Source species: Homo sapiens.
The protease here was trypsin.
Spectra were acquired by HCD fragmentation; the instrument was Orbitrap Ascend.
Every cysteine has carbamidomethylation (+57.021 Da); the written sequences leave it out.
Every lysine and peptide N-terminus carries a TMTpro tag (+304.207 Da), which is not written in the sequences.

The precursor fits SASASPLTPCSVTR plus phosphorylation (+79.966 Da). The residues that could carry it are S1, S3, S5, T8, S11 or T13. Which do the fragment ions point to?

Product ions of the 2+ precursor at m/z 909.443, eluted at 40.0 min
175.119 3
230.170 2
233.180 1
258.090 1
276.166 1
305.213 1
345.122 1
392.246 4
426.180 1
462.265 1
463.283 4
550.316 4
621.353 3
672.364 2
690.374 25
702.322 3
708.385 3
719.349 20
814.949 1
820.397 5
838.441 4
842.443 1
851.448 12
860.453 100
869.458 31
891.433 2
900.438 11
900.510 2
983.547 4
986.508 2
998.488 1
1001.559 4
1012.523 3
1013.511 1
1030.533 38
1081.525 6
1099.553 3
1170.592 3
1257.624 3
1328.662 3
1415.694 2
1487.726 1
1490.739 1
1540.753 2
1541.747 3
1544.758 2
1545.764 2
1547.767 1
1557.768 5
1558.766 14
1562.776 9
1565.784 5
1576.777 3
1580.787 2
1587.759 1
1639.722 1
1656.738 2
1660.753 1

Checked against b3 at 550.316 and b4 at 621.353: S5 fits, no fit for S3. The site that agrees with y7 at 820.397, b7 at 998.488 and y9 at 1030.533 is S5 and not T8. Take b1 at 392.246, b2 at 463.283 and b3 at 550.316: this evidence fits S5 and not S1. The modified residue is S5: SASAS(+79.97)PLTPCSVTR.

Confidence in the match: firm
Annotated peaks: y1 175.12, PC internal 258.09, y2 276.17, intact tag 305.21, PCS internal 345.12, b1 392.25, y4 462.27, b2 463.28, b3 550.32, b4 621.35, b5-H3PO4 690.37, y6-NH3 702.32, y6 719.35, y7 820.40, p-H3PO4²⁺ 860.45, p-H2O²⁺ 900.44, b7-H3PO4 900.51, b7 998.49, b8-H3PO4 1001.56, y9-H2O 1012.52, y9-NH3 1013.51, y9 1030.53, b8-H2O 1081.53, y11-H3PO4 1170.59, y12-H3PO4 1257.62, y13-H3PO4 1328.66